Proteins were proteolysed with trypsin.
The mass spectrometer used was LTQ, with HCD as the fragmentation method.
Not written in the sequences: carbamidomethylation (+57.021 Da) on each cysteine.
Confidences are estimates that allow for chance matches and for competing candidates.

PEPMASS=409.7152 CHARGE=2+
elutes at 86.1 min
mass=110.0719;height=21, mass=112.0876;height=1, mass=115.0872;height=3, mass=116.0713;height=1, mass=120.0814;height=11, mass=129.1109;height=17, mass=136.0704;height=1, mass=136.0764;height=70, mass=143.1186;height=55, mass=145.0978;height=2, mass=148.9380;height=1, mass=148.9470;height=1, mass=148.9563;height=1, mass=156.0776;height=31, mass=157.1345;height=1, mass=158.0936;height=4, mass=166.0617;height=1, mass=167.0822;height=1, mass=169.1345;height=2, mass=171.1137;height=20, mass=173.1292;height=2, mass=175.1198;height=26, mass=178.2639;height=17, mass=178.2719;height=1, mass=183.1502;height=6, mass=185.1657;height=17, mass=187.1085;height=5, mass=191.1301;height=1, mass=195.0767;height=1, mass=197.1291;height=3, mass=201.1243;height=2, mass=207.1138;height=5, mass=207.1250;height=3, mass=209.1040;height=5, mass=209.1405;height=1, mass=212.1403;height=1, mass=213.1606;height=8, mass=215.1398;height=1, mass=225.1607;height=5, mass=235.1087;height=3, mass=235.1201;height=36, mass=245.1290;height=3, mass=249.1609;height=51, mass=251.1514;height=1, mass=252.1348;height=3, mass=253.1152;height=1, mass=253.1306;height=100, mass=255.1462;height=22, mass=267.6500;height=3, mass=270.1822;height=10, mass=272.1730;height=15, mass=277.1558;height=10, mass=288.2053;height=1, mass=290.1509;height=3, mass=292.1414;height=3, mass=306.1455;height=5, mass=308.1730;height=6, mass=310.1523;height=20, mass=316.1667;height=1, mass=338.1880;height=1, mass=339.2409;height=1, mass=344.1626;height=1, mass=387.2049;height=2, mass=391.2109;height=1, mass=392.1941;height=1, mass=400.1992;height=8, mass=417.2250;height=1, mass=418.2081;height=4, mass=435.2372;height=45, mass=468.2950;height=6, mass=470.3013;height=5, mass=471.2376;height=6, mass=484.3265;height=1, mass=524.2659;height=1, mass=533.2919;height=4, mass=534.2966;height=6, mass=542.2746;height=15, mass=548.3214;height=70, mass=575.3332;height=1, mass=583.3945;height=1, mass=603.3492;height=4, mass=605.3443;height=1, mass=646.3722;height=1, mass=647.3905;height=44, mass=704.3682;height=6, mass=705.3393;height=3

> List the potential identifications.
1) LYAAFPH - 0.99

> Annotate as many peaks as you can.
253.1306: y2, 136.0764: imm(Y), 249.1609: a2, 235.1201: y2-H2O, 156.0776: y1, 110.0719: imm(H), 542.2746: y5, 120.0814: imm(F), 277.1558: b2, 400.1992: y3, 471.2376: y4, 306.1455: internal YAA, 290.1509: internal AAF, 705.3393: y6, 387.2049: internal AAFP, 316.1667: internal AFP